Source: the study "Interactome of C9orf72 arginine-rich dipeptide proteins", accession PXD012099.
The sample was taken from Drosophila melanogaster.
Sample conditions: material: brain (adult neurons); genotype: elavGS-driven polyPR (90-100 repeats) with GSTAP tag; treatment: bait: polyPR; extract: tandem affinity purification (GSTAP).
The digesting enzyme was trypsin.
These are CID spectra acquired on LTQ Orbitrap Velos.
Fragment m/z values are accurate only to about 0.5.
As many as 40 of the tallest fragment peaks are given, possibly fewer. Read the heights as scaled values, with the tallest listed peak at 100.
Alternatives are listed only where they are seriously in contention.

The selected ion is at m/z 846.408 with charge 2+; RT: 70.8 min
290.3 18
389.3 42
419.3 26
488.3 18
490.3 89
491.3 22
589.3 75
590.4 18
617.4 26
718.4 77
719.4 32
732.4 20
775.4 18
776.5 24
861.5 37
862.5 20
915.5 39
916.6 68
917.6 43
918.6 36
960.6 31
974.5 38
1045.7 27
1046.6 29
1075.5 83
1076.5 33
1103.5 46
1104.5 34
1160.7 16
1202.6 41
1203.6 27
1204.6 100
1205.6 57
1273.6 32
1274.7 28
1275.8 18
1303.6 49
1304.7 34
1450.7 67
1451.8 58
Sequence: [Carbamidomethyl]-LAFVEDELEVAEDR
Conf.: likely, 75%
Alternatives: -
Labelled peaks: 290.3 = y2, 389.3 = b3, 419.3 = y3, 488.3 = b4, 490.3 = y4, 491.3 = y4 iso1, 589.3 = y5, 590.4 = y5 iso1, 617.4 = b5, 718.4 = y6, 719.4 = y6 iso1, 732.4 = b6, 861.5 = b7, 862.5 = b7 iso1, 960.6 = y8, 974.5 = b8, 1075.5 = y9, 1076.5 = y9 iso1, 1103.5 = b9, 1104.5 = b9 iso1, 1202.6 = b10, 1203.6 = b10 iso1, 1204.6 = y10, 1205.6 = y10 iso1, 1273.6 = b11, 1274.7 = b11 iso1, 1303.6 = y11, 1304.7 = y11 iso1, 1450.7 = y12, 1451.8 = y12 iso1